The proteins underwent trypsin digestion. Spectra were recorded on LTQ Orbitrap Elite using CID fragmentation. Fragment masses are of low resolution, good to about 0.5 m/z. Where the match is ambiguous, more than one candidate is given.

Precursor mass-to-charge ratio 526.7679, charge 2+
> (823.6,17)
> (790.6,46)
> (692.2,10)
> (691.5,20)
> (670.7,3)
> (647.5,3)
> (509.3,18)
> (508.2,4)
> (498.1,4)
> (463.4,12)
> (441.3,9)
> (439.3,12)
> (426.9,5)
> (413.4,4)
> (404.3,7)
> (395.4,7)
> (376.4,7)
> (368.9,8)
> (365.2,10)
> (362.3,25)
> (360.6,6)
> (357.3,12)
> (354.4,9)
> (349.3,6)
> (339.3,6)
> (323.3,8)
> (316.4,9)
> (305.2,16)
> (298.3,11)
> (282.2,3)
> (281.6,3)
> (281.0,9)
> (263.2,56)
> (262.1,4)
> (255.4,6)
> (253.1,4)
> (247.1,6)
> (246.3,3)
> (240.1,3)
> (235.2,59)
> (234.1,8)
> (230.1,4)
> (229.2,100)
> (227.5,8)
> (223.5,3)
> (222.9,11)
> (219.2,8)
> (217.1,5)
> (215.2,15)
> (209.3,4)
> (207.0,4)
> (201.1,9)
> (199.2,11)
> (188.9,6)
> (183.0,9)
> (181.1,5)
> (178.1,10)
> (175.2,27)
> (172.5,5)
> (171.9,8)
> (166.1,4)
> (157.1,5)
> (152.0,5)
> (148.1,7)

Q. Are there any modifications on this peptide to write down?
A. No modification to report.

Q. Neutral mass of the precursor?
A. The m/z less the proton mass (1.00728), all multiplied by 2, is 1051.521 Da.

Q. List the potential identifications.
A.
1. DFVDLTQSK (0.85)

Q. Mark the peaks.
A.
235.2 → a2
263.2 → b2
362.3 → y3 or b3
463.4 → y4
691.5 → y6 or b6
790.6 → y7

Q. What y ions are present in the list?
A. y4 and y7.